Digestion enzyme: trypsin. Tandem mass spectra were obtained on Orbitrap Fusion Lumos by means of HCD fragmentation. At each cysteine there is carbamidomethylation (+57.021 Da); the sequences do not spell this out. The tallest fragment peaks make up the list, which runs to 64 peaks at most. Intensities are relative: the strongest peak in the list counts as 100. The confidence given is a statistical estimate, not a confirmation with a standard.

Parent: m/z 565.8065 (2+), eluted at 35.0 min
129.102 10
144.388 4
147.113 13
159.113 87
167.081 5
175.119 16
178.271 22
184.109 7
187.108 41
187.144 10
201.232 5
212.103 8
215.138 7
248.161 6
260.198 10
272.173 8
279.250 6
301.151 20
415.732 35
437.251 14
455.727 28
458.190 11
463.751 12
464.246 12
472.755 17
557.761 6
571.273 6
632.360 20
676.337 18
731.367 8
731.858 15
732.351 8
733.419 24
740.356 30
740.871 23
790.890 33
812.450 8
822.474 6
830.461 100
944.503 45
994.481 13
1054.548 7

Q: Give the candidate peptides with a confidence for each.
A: SVNPTGSDILK [confident]

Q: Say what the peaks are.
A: 830.461 y8, 159.113 a2, 944.503 y9, 187.108 b2, 415.732 y8++, 301.151 b3, 632.360 y6, 472.755 y9++, 147.113 y1, 463.751 y9-H2O++, 464.246 y9-NH3++, 458.190 internal-PTGSD, 260.198 y2, 129.102 y1-H2O, 212.103 internal-NP, 812.450 y8-H2O, 184.109 internal-NP-CO, 571.273 internal-PTGSDI

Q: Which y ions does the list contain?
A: y1, y2, y6, y8 and y9.

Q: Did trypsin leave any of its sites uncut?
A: None.